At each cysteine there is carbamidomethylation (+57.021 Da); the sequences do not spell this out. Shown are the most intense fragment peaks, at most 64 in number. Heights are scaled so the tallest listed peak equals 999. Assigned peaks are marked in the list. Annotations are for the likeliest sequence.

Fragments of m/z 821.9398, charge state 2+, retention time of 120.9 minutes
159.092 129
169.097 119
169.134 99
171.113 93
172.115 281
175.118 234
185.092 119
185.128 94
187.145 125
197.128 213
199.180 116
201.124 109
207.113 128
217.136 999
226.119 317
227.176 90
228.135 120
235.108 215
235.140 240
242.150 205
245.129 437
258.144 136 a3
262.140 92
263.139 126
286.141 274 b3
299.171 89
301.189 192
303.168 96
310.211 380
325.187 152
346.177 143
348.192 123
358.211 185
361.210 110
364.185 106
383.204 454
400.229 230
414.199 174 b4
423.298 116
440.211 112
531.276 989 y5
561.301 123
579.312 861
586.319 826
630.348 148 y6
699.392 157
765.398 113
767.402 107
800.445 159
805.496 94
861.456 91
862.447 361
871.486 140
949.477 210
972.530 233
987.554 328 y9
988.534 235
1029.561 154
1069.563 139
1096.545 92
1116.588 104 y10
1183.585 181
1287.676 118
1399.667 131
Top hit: DGLQIEPFIVPTEGK
ID confidence: 0.90
Also possible: none in contention
Mods: none
Elemental formula: C75H119N17O24
Calculated mass: 1641.8614 Da
Precursor error: +2.2 ppm
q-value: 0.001
Protein match: Hydroxymethylglutaryl-CoA lyase (Rmet_2124, Q1LLH3)
Protein's organism: Cupriavidus metallidurans
Neutral mass: 1641.865 Da
Probable co-eluting peptide: VYTIGGAQAVGALAYGTATLPQVDK, charge 3, m/z 822.11; its peaks: y2 262.140, b2 263.139, y3 361.210, b3 364.185, y5 586.319, y8 871.486, y10 1029.561

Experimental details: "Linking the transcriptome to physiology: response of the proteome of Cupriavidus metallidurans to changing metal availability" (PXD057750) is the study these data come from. Sample species: Cupriavidus metallidurans CH34. Digestion was done with trypsin. Instrument: Orbitrap Exploris 480; fragmentation: HCD.